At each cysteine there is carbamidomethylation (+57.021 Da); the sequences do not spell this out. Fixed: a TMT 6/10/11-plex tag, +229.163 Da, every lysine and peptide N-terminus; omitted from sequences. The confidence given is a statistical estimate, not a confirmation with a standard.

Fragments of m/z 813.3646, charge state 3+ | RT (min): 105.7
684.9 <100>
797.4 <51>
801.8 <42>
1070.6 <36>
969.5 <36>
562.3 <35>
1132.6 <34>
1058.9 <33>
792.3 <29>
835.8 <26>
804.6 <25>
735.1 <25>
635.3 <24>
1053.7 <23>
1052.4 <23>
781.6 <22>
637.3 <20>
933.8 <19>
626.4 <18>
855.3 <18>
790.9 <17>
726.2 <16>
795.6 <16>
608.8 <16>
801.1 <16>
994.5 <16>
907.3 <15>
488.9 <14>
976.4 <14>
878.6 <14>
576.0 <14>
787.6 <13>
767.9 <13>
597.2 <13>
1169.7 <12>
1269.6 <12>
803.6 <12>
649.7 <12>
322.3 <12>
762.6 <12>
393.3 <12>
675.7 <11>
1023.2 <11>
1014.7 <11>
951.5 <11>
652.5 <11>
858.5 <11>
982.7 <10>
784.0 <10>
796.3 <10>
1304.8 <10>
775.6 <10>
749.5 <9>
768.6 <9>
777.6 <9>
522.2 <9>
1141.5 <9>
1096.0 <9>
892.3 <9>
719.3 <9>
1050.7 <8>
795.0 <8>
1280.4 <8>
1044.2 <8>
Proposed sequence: M[Oxidation]ATEN[Deamidated]GGSFQVTNSMDEAFR - 90%
Elemental formula: C98[13C]4H157N26[15N]O38S2
Calculated mass: 2437.0729 Da
Explained intensity: 42%
Cleavages seen: 13 of 19
From protein: ornithine carbamoyltransferase (PAPYR_676, M4QW99)
Protein's organism: Paratrimastix pyriformis
Neutral mass: 2437.072 Da
Fragment assignments:
684.9 <100> (b11 2+)
797.4 <51> (none)
801.8 <42> (none)
1070.6 <36> (y9)
969.5 <36> (y8)
562.3 <35> (none)
1132.6 <34> (b19 2+)
1058.9 <33> (b18 2+)
792.3 <29> (none)
835.8 <26> (none)
804.6 <25> (none)
735.1 <25> (none)
635.3 <24> (b10 2+)
1053.7 <23> (none)
1052.4 <23> (y9-H2O)
781.6 <22> (none)
637.3 <20> (y5)
933.8 <19> (none)
626.4 <18> (none)
855.3 <18> (y7)
790.9 <17> (none)
726.2 <16> (none)
795.6 <16> (none)
608.8 <16> (none)
801.1 <16> (none)
994.5 <16> (b8)
907.3 <15> (b7)
488.9 <14> (none)
976.4 <14> (b8-H2O)
878.6 <14> (none)
576.0 <14> (none)
787.6 <13> (none)
767.9 <13> (none)
597.2 <13> (none)
1169.7 <12> (y10)
1269.6 <12> (b10)
803.6 <12> (none)
649.7 <12> (y11 2+)
322.3 <12> (y2)
762.6 <12> (none)
393.3 <12> (y3)
675.7 <11> (none)
1023.2 <11> (none)
1014.7 <11> (b17-H2O 2+)
951.5 <11> (y8-H2O)
652.5 <11> (none)
858.5 <11> (none)
982.7 <10> (none)
784.0 <10> (none)
796.3 <10> (none)
1304.8 <10> (none)
775.6 <10> (none)
749.5 <9> (none)
768.6 <9> (none)
777.6 <9> (none)
522.2 <9> (y4)
1141.5 <9> (b9)
1096.0 <9> (none)
892.3 <9> (none)
719.3 <9> (none)
1050.7 <8> (none)
795.0 <8> (y14 2+)
1280.4 <8> (none)
1044.2 <8> (none)

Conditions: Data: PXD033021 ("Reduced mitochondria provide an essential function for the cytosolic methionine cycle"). Taxonomy: Paratrimastix pyriformis. Conditions of this sample: material: cells; tmt channels: differential centrifugation subcellular fractions (LOPIT). The digestion used trypsin. Data were collected with CID fragmentation on Orbitrap Fusion. Fragments were measured at unit resolution, so match them within 0.5 m/z.